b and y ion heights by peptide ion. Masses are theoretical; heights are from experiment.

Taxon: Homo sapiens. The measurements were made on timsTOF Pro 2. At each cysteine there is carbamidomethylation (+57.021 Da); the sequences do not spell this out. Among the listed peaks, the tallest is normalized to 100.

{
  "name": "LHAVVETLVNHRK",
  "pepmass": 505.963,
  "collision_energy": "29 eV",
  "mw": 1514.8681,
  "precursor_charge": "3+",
  "mz": [251.150, 322.187, 383.738, 421.256, 440.273, 520.324, 548.317, 554.316, 633.370, 649.367, 653.384, 701.899, 750.414, 766.468, 863.499, 867.516, 996.559],
  "h": [39, 64, 62, 83, 30, 32, 54, 100, 76, 32, 37, 43, 19, 14, 28, 32, 32],
  "label": ["b2", "b3", "y6++", "b4", "y3", "b5", "y9++", "y4", "y11++", "b6", "y5", "y12++", "b7", "y6", "b8", "y7", "y8"]
}

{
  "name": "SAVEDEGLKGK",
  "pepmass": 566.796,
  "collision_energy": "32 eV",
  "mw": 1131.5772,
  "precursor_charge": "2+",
  "mz": [332.229, 631.377, 688.278, 746.404, 875.447, 974.515, 1045.552],
  "h": [70, 66, 90, 52, 100, 50, 9],
  "label": ["y3", "y6", "b7", "y7", "y8", "y9", "y10"]
}

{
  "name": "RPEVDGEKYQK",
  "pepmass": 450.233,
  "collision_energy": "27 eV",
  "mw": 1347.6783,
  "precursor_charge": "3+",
  "mz": [283.668, 376.701, 383.204, 434.214, 438.235, 482.272, 537.764, 566.330, 596.796, 597.299, 601.794, 654.321, 695.372, 752.394, 783.363, 867.421, 911.458, 966.489, 1192.584],
  "h": [61, 86, 95, 100, 60, 30, 66, 57, 44, 81, 57, 94, 36, 50, 51, 41, 25, 67, 16],
  "label": ["y4++", "y6++", "b3", "y7++", "y3", "b4", "b9++", "y4", "y10++", "b5", "b10++", "b6", "y5", "y6", "b7", "y7", "b8", "y8", "y10"]
}

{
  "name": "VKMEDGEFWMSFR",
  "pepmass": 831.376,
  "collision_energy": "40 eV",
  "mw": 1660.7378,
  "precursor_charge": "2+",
  "mz": [228.171, 540.260, 603.281, 726.339, 789.345, 873.408, 936.413, 1002.450, 1059.472, 1122.492, 1174.499, 1253.533, 1303.541, 1434.582],
  "h": [100, 39, 63, 78, 66, 78, 67, 42, 27, 49, 57, 91, 43, 23],
  "label": ["b2", "y4", "b5", "y5", "b7", "y6", "b8", "y7", "y8", "b9", "y9", "b10", "y10", "y11"]
}

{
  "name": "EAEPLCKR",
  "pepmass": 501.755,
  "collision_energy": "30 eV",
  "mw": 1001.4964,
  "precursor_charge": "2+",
  "mz": [303.214, 463.245, 576.329, 673.381, 802.424, 873.461],
  "h": [12, 69, 77, 100, 71, 52],
  "label": ["y2", "y3", "y4", "y5", "y6", "y7"]
}

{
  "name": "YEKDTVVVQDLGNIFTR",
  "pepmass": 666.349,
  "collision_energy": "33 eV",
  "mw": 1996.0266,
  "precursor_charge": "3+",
  "mz": [418.213, 423.235, 536.319, 581.814, 650.362, 707.383, 731.365, 736.351, 820.468, 835.420, 934.488, 935.495, 1062.547, 1063.553],
  "h": [24, 65, 72, 100, 76, 67, 70, 24, 90, 45, 24, 23, 50, 46],
  "label": ["b7++", "y3", "y4", "y10++", "y5", "y6", "b13++", "b6", "y7", "b7", "b8", "y8", "b9", "y9"]
}

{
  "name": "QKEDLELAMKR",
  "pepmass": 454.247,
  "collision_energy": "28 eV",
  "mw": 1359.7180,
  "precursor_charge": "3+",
  "mz": [303.214, 434.254, 488.268, 501.230, 505.292, 552.790, 593.810, 616.837, 618.376, 743.357, 747.418],
  "h": [65, 50, 86, 34, 100, 79, 63, 57, 62, 56, 36],
  "label": ["y2", "y3", "y8++", "b4", "y4", "y9++", "b10++", "y10++", "y5", "b6", "y6"]
}

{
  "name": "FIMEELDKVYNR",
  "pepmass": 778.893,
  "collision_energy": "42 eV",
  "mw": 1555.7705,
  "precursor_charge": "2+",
  "mz": [261.160, 452.225, 521.243, 551.294, 650.285, 679.389, 794.416, 878.396, 907.500, 1006.491, 1036.542, 1105.560, 1165.585, 1268.623, 1296.625],
  "h": [79, 34, 52, 89, 100, 72, 47, 99, 32, 44, 41, 47, 66, 11, 28],
  "label": ["b2", "y3", "b4", "y4", "b5", "y5", "y6", "b7", "y7", "b8", "y8", "b9", "y9", "b10", "y10"]
}

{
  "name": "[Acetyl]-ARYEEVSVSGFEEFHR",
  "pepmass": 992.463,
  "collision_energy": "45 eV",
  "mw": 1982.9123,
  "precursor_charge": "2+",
  "mz": [562.262, 717.331, 790.373, 976.473, 1008.453, 1194.554, 1396.638, 1422.665, 1672.749],
  "h": [56, 91, 49, 27, 12, 61, 67, 100, 28],
  "label": ["b4", "y5", "b6", "b8", "y8", "y10", "b12", "y12", "b14"]
}

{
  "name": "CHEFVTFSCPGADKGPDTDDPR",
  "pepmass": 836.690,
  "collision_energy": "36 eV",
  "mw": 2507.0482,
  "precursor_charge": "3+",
  "mz": [272.172, 427.139, 673.276, 697.287, 872.374, 967.931, 1105.987, 1118.949],
  "h": [96, 49, 49, 8, 36, 92, 100, 78],
  "label": ["y2", "b3", "b5", "b12++", "y8", "y18++", "y20++", "b20++"]
}

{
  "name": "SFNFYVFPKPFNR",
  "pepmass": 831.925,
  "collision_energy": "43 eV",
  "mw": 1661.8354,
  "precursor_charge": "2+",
  "mz": [349.151, 496.219, 533.283, 659.282, 661.378, 758.351, 758.431, 905.419, 905.499, 1004.568, 1130.567, 1167.631, 1227.620, 1314.699, 1428.742],
  "h": [60, 61, 69, 95, 60, 48, 91, 16, 100, 40, 30, 24, 33, 74, 8],
  "label": ["b3", "b4", "y4", "b5", "y5", "b6", "y6", "b7", "y7", "y8", "b9", "y9", "b10", "y10", "y11"]
}

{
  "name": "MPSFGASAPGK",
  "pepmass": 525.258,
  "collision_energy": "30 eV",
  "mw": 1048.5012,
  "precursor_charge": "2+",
  "mz": [301.187, 459.256, 463.201, 530.293, 587.315, 734.383, 821.415, 903.403, 918.468],
  "h": [29, 59, 20, 100, 52, 50, 40, 47, 48],
  "label": ["y3", "y5", "b4", "y6", "y7", "y8", "y9", "b10", "y10"]
}

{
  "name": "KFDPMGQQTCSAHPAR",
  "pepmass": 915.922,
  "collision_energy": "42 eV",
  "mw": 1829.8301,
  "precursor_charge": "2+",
  "mz": [343.209, 391.198, 480.268, 551.305, 1155.532, 1440.647],
  "h": [73, 77, 52, 100, 45, 29],
  "label": ["y3", "b3", "y4", "y5", "y10", "y13"]
}

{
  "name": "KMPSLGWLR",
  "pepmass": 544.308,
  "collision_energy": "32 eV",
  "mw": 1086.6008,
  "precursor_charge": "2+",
  "mz": [260.143, 288.203, 531.304, 557.312, 644.388, 731.420, 828.473, 959.513],
  "h": [88, 50, 42, 66, 45, 100, 89, 59],
  "label": ["b2", "y2", "y4", "b5", "y5", "y6", "y7", "y8"]
}